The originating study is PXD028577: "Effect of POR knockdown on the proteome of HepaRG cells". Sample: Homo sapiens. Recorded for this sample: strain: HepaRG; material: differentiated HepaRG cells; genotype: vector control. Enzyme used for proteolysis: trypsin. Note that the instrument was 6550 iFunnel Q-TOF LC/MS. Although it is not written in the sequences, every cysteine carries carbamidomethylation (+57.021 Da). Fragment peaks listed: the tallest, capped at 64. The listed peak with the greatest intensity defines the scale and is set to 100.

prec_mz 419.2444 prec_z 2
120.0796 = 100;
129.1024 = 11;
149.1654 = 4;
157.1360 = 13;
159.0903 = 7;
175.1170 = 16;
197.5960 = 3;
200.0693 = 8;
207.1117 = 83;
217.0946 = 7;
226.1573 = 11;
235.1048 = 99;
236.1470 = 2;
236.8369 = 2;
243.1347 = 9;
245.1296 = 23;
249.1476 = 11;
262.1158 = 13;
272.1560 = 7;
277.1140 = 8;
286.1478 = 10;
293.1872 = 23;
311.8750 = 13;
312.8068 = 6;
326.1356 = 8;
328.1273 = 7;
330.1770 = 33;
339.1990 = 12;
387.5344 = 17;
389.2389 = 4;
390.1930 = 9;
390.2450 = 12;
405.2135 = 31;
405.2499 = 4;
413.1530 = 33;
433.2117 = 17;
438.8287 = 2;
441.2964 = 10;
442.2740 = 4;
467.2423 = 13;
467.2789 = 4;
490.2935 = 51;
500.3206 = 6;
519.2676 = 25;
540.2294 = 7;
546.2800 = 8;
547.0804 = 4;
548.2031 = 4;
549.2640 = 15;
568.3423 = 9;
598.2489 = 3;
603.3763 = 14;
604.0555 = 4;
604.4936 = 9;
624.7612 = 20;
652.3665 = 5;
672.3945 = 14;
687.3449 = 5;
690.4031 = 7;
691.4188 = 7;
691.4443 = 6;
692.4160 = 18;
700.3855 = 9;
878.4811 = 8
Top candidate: FSLTTLR, probability 0.95
Elemental formula: C38H64N10O11
Mass error: -1.6 ppm
Cleavages seen: 4 of 6
Stretches of unproven order: T4-L6
Peaks accounted for:
120.0796 = 100 <F immonium>;
129.1024 = 11 <unknown>;
149.1654 = 4 <unknown>;
157.1360 = 13 <unknown>;
159.0903 = 7 <unknown>;
175.1170 = 16 <y(1)>;
197.5960 = 3 <unknown>;
200.0693 = 8 <unknown>;
207.1117 = 83 <a(2)>;
217.0946 = 7 <b(2)-H2O>;
226.1573 = 11 <unknown>;
235.1048 = 99 <b(2)>;
236.1470 = 2 <unknown>;
236.8369 = 2 <unknown>;
243.1347 = 9 <unknown>;
245.1296 = 23 <unknown>;
249.1476 = 11 <unknown>;
262.1158 = 13 <unknown>;
272.1560 = 7 <unknown>;
277.1140 = 8 <unknown>;
286.1478 = 10 <unknown>;
293.1872 = 23 <y(5)-H2O^2>;
311.8750 = 13 <unknown>;
312.8068 = 6 <unknown>;
326.1356 = 8 <unknown>;
328.1273 = 7 <unknown>;
330.1770 = 33 <b(3)-H2O>;
339.1990 = 12 <unknown>;
387.5344 = 17 <unknown>;
389.2389 = 4 <unknown>;
390.1930 = 9 <unknown>;
390.2450 = 12 <unknown>;
405.2135 = 31 <unknown>;
405.2499 = 4 <unknown>;
413.1530 = 33 <unknown>;
433.2117 = 17 <unknown>;
438.8287 = 2 <unknown>;
441.2964 = 10 <unknown>;
442.2740 = 4 <unknown>;
467.2423 = 13 <unknown>;
467.2789 = 4 <unknown>;
490.2935 = 51 <y(4)>;
500.3206 = 6 <unknown>;
519.2676 = 25 <unknown>;
540.2294 = 7 <unknown>;
546.2800 = 8 <unknown>;
547.0804 = 4 <unknown>;
548.2031 = 4 <unknown>;
549.2640 = 15 <unknown>;
568.3423 = 9 <unknown>;
598.2489 = 3 <unknown>;
603.3763 = 14 <y(5)>;
604.0555 = 4 <unknown>;
604.4936 = 9 <unknown>;
624.7612 = 20 <unknown>;
652.3665 = 5 <unknown>;
672.3945 = 14 <y(6)-H2O>;
687.3449 = 5 <unknown>;
690.4031 = 7 <y(6)>;
691.4188 = 7 <unknown>;
691.4443 = 6 <unknown>;
692.4160 = 18 <unknown>;
700.3855 = 9 <unknown>;
878.4811 = 8 <unknown>